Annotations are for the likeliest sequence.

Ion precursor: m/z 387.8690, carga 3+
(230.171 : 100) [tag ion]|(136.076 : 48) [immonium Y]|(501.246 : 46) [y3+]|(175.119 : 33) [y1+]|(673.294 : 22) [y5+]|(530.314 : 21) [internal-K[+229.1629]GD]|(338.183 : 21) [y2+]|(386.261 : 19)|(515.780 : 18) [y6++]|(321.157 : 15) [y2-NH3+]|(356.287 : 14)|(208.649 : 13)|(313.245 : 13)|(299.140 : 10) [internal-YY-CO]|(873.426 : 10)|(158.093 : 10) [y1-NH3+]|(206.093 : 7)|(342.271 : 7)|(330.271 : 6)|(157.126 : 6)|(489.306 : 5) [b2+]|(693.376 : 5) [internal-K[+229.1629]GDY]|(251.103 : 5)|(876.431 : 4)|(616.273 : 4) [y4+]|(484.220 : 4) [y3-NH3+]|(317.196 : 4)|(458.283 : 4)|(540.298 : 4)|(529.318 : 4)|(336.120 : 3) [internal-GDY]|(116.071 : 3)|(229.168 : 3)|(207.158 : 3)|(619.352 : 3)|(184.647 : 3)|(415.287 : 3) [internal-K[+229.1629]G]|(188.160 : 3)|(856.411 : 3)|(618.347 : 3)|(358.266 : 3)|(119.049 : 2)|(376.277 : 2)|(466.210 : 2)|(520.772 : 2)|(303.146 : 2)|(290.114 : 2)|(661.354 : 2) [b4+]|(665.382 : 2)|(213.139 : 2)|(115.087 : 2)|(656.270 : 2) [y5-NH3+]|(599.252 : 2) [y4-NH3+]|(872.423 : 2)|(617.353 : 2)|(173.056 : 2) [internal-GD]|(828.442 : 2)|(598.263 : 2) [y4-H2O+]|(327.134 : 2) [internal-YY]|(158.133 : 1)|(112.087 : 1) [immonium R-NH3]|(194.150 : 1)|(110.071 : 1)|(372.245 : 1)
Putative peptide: MK[+229.1629]GDYYR [firm, 99%]
Monoisotopic mass: 1160.5851 Da
Mass error: +0.0 ppm
Explained intensity: 69%
Bond coverage: 6 of 6
Precursor neutral mass: 1160.585 Da

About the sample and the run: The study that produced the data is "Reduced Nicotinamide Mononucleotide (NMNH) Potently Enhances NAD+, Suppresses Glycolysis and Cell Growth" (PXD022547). The sample analysed here came from Homo sapiens. Conditions of this sample: material: cultured cells. Protease for the digest: trypsin. The spectra come from Orbitrap Fusion Lumos, and fragmentation was by HCD.